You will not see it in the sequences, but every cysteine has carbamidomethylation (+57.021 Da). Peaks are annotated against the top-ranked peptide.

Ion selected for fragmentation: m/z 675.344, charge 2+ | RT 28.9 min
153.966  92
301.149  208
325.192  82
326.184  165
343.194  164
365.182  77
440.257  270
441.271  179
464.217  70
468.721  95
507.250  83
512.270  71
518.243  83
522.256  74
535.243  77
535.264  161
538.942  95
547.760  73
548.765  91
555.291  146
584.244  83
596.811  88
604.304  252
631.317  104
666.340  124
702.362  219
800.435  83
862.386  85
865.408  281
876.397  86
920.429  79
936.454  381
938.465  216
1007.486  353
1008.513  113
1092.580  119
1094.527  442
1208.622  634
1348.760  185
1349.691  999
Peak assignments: 325.192 is b4-H2O, 343.194 is b4, 440.257 is y4, 468.721 is y8^2, 547.760 is y10^2, 555.291 is y5, 604.304 is y11^2, 631.317 is y12-NH3^2, 666.340 is precursor-H2O^2, 702.362 is y6, 865.408 is y7, 936.454 is y8, 1007.486 is y9, 1094.527 is y10
Peptide: AAISAAYFDHGVK 99%
Modifications: none | Elemental formula: C62H92N16O18 | Theoretical neutral mass: 1348.6776 Da | Bond coverage: 8 of 12 | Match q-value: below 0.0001 | Residues the ladder does not order: H10-K13

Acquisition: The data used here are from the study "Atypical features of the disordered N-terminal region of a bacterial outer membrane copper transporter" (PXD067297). The sample derives from Caulobacter vibrioides NA1000. Sample details: strain: NA1000; medium: PYE. The digestion used trypsin. Note that the instrument was timsTOF Pro.